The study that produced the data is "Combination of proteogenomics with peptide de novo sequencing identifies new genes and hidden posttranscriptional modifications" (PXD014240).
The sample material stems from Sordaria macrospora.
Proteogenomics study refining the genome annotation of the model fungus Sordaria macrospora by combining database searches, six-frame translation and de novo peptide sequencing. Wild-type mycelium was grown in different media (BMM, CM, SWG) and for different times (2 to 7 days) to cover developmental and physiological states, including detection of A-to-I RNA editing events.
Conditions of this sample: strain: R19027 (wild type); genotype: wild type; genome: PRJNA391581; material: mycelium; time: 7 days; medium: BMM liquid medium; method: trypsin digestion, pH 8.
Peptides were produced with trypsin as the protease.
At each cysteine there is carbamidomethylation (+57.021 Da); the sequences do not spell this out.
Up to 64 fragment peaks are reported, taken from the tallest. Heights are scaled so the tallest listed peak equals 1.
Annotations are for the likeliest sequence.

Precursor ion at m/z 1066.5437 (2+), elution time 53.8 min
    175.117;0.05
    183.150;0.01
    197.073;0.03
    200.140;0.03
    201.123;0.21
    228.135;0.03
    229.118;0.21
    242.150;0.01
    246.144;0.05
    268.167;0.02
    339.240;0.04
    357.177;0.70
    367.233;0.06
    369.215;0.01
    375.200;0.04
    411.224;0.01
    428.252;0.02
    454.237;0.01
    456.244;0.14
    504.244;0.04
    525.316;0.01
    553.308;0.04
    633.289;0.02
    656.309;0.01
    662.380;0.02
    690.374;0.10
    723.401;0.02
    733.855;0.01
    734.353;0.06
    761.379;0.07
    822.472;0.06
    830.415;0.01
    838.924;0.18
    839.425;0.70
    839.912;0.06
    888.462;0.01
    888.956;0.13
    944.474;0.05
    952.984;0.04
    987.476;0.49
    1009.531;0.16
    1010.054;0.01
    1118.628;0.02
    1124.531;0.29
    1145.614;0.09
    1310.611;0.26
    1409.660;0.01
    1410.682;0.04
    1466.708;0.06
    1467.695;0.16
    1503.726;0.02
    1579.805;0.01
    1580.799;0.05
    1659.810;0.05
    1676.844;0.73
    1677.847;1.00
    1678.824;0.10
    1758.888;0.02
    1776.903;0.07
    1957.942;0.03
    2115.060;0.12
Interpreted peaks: 1677.847 is y14 isotope, 1676.844 is y14, 357.177 is b3, 987.476 is y8, 1124.531 is y9, 1310.611 is y10, 201.123 is a2, 229.118 is b2, 838.924 is y14++, 456.244 is b4, 690.374 is PIGVWH internal, 1145.614 is b10, 761.379 is y6, 1466.708 is y12, 822.472 is b8, 367.233 is VPIG internal, 1659.810 is y14-NH3, 175.117 is y1, 375.200 is y3, 504.244 is y4, 553.308 is b5, 200.140 is QV-CO internal, 228.135 is QV internal, 1957.942 is b17, 268.167 is PIG internal, 723.401 is b7, 633.289 is y5, 428.252 is a4, 1758.888 is y15-NH3, 733.855 is y12++, 242.150 is IQ internal, 1409.660 is y11, 1579.805 is y13, 888.462 is y15++, 830.415 is y14-NH3++
Potential peptides:
1. DIQVPIGVWHPEKEEAER (almost certain)
Formula: C95H146N26O30; Share of listed intensity explained: 72%; Bond coverage: 14 of 17; Protein match: S-adenosyl-L-methionine-dependent methyltransferase (SMACR_12884, A0A8S8ZBU3); Residues: 291-308; Species: Sordaria macrospora; Observed mass: 2131.073 Da; Order not fixed by the main ion series: D1-I2, P11-E12, A16-E17